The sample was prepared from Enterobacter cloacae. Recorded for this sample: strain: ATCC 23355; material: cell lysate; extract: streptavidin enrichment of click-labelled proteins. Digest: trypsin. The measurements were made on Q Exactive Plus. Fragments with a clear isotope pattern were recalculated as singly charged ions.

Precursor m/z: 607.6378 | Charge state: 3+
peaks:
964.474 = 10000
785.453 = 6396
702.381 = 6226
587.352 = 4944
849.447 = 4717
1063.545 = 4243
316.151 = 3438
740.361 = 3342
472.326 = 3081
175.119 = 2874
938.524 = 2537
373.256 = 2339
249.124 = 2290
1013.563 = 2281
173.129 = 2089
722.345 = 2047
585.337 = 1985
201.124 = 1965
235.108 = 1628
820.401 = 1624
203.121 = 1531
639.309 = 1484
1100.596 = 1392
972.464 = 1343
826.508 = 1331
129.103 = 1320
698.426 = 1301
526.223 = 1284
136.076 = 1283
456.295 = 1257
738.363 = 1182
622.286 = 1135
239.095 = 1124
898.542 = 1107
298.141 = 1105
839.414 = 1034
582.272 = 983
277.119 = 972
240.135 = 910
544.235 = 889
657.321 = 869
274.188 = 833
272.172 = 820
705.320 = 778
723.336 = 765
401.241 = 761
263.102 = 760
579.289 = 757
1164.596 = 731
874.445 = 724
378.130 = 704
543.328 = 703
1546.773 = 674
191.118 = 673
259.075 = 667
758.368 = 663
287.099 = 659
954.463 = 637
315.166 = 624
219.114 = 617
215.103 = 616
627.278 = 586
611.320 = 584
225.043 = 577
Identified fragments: y8 964.474; y6 702.381; y5 587.352; y7 849.447; y9 1063.545; int(TVD) 316.151; b7-H2O 740.361; y4 472.326; y1 175.119; y3 373.256; int(TV-CO) 173.129; int(TV) 201.124; int(DF-CO) 235.108; b6-H2O 639.309; b9 972.464; b5-H2O 526.223; int(TVD-H2O) 298.141; b2-H2O 240.135; b5 544.235; b6 657.321; y2 274.188; int(DF) 263.102; y10 1164.596; int(DFD) 378.130; b7 758.368; int(DGN) 287.099; b9-H2O 954.463; int(VD) 215.103
Top hit: EKDGNITVDFDDVVVR
P(correct): 0.99
PTMs: none
Molecular formula: C78H125N21O29
Calculated monoisotopic mass: 1819.8952 Da
Matched intensity: 58%
Bonds covered: 11 of 15
Measured neutral mass: 1819.892 Da
Order not shown by the fragments: E1-N5